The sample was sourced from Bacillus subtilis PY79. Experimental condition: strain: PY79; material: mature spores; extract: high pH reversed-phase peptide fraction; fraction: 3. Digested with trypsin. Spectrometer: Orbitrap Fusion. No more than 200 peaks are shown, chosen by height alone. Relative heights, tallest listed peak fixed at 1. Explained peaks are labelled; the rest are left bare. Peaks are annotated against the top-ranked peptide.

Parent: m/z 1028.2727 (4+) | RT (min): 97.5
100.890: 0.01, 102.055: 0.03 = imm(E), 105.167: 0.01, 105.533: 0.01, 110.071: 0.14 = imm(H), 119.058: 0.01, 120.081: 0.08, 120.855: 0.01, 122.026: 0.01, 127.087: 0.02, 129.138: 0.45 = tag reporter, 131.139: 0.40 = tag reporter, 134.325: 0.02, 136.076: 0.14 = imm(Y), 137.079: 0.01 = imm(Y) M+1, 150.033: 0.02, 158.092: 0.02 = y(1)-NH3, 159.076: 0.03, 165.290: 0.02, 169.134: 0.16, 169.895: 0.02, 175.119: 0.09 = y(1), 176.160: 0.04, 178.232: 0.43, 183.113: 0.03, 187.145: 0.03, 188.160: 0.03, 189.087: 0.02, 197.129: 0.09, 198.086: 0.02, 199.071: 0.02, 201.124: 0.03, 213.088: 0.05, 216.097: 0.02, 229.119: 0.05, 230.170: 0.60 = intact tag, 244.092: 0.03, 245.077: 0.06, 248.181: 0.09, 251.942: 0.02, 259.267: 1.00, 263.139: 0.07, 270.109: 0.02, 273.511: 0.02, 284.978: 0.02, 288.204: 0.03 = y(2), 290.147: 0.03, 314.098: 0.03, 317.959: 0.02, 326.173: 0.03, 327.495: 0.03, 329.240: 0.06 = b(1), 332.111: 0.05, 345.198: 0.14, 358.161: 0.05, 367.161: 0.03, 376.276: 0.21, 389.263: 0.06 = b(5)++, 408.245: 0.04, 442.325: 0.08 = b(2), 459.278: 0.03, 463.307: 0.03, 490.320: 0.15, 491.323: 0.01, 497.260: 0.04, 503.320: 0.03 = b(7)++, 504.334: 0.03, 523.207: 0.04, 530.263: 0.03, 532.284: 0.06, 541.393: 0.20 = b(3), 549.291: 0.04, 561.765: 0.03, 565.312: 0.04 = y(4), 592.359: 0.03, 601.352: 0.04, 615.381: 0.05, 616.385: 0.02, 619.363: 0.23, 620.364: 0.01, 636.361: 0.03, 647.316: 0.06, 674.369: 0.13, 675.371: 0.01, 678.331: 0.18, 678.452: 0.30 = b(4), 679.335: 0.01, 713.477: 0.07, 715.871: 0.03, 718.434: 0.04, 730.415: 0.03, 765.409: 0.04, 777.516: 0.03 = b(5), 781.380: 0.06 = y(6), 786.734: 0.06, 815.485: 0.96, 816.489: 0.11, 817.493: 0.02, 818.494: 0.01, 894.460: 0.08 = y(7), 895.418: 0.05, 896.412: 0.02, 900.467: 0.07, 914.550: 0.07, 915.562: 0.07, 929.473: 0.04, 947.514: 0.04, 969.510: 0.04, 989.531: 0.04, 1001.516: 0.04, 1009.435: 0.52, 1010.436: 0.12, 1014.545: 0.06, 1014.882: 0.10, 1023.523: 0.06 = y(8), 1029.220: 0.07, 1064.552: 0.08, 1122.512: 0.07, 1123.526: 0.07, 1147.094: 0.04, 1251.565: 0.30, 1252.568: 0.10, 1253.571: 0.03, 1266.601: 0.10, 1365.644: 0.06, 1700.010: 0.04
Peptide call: (+229.16)-VIVHVIDMSGLEGRDPYEDYLTINQELSEYNLR
Match probability: 90%
Not ruled out: none
Modified residues: a TMT 6/10/11-plex tag on the N-terminus
Monoisotopic mass: 4109.0619 Da
Explained intensity: 26%
Protein's organism: Bacillus subtilis
Residues whose order the peaks leave open: I6-D7, M8-Q25, S28-E29, Y30-N31